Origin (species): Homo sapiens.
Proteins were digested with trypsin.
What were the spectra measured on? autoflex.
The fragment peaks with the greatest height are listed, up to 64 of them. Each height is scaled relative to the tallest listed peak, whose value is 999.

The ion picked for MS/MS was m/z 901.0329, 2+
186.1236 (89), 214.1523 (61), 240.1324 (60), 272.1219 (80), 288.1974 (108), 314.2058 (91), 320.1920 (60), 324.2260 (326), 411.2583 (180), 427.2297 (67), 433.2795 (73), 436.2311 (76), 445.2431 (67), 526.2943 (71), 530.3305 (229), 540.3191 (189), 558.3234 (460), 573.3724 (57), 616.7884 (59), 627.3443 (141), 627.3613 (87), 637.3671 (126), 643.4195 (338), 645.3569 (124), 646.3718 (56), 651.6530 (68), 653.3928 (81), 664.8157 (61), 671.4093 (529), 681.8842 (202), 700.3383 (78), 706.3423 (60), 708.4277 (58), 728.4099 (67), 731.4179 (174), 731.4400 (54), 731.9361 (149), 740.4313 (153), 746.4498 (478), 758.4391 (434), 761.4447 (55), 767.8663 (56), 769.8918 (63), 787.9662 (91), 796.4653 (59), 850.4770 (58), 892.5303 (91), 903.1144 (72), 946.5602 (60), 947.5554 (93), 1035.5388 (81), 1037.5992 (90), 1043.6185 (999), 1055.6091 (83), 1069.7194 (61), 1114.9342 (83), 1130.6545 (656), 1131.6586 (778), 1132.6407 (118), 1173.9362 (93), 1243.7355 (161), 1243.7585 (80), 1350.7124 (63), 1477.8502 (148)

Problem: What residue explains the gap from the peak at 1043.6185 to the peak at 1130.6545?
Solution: Subtraction gives 87.0360, which matches the residue mass of serine (S) (87.0320).

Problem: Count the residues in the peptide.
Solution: 16 residues long.

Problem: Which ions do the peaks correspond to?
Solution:
y2: 288.1974
y6: 746.4498
y8: 946.5602
y9: 1043.6185
y10: 1130.6545
y11: 1243.7355
b3: 324.2260
b4: 411.2583
b5: 558.3234
b6: 671.4093
b7: 758.4391
b10: 1055.6091
b5-H2O: 540.3191
b6-H2O: 653.3928
b7-H2O: 740.4313
b10-H2O: 1037.5992
a5: 530.3305
internal SPS: 272.1219
internal LLS: 314.2058
internal FISP: 445.2431
y10 isotope: 1131.6586

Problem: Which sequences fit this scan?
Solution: PLLSFISPSIPITFLR (high)

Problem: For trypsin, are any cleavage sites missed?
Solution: No, none.